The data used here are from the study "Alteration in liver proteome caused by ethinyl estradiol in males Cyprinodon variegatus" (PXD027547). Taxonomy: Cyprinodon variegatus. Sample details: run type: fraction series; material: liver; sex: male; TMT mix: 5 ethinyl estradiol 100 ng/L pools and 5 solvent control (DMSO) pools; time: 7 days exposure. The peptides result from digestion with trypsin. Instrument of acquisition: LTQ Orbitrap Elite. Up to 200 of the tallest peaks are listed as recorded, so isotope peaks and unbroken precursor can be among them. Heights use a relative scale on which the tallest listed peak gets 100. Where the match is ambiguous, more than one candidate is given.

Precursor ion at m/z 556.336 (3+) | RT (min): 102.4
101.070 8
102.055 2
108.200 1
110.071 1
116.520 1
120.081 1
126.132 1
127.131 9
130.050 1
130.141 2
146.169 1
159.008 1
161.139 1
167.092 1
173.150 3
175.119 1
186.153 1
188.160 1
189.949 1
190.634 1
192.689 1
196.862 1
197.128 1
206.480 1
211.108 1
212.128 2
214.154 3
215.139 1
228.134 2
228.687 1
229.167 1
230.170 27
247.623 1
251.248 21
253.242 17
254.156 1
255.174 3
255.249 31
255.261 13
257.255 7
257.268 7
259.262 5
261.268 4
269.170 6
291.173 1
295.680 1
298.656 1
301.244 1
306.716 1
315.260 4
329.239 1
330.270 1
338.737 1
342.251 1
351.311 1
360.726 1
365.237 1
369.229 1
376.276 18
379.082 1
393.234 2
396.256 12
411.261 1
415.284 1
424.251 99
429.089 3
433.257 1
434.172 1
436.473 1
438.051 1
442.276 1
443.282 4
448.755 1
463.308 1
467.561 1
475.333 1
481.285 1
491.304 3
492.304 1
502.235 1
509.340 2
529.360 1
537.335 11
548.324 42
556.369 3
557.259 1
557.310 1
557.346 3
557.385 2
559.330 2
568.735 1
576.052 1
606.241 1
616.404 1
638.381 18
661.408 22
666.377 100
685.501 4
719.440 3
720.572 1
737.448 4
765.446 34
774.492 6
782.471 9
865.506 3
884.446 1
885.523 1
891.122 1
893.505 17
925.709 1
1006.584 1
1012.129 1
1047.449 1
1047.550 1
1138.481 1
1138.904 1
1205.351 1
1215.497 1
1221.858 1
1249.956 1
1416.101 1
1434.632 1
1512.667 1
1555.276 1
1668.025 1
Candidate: [+229.1629]-H[+57.0215]IEVQILGDK[+229.1629] (0.90)
Modifications: a TMT 6/10/11-plex tag on the N-terminus, carbamidomethylation on H1 and a TMT 6/10/11-plex tag on K10
Bond coverage: 9 of 9
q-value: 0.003
Order not fixed by the main ion series: none
Fragment assignments: 101.07 immonium Q, 102.06 immonium E, 110.07 immonium H, 126.13 reporter ion, 127.13 reporter ion, 130.14 reporter ion, 228.13 internal-VQ, 230.17 tag ion, 269.17 b2++, 376.28 y1, 396.26 a1, 424.25 b1, 491.30 y2, 492.30 y2 isotope, 509.34 a2, 537.34 b2, 548.32 y3, 638.38 a3, 661.41 y4, 666.38 b3, 737.45 a4, 765.45 b4, 774.49 y5, 865.51 a5, 885.52 y6-NH3, 893.51 b5, 1006.58 b6